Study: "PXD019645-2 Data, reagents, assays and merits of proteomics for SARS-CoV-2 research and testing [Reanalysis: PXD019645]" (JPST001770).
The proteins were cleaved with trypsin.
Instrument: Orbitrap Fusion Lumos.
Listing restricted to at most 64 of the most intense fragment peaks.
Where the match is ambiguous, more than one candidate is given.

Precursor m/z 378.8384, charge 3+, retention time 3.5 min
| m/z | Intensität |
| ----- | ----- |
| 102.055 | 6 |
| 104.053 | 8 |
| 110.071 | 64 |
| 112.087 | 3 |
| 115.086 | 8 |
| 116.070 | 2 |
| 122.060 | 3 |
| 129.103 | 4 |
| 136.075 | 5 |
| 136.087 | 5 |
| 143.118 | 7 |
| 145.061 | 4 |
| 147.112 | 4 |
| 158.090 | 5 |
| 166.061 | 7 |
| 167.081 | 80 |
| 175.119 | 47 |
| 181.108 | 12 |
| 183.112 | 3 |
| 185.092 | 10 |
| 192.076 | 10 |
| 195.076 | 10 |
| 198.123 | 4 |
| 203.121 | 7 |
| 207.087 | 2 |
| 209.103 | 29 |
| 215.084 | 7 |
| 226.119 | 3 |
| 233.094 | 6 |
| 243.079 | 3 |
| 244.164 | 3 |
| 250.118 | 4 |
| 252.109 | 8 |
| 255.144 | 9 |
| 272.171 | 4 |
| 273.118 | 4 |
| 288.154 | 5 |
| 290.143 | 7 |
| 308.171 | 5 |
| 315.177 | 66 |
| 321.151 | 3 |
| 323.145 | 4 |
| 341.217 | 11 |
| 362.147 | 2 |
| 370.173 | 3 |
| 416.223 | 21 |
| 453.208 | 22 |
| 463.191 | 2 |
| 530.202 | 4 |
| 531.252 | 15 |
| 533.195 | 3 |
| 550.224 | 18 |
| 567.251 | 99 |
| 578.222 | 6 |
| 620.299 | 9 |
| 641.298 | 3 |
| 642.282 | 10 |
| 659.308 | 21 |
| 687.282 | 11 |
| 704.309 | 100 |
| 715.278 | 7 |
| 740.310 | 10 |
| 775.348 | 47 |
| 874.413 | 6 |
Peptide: EMVAHNYDR (confidence 0.99)
Elemental formula: C47H71N15O16S | Calculated monoisotopic mass: 1133.4924 Da | Error: +0.9 ppm | Order taken from the database: E1-M2
Assigned peaks: 102.055 [a1], 104.053 [imm M], 110.071 [imm H], 112.087 [imm R-NH3], 136.075 [imm Y], 158.090 [y1-NH3], 175.119 [y1], 181.108 [int. AH-CO], 209.103 [int. AH], 233.094 [a2], 243.079 [b2-H2O], 252.109 [int. HN], 273.118 [y2-NH3], 290.143 [y2], 308.171 [int. VAH], 323.145 [int. AHN], 453.208 [y3], 530.202 [int. HNYD], 550.224 [y4-NH3], 567.251 [y4], 687.282 [y5-NH3], 704.309 [y5], 775.348 [y6], 874.413 [y7]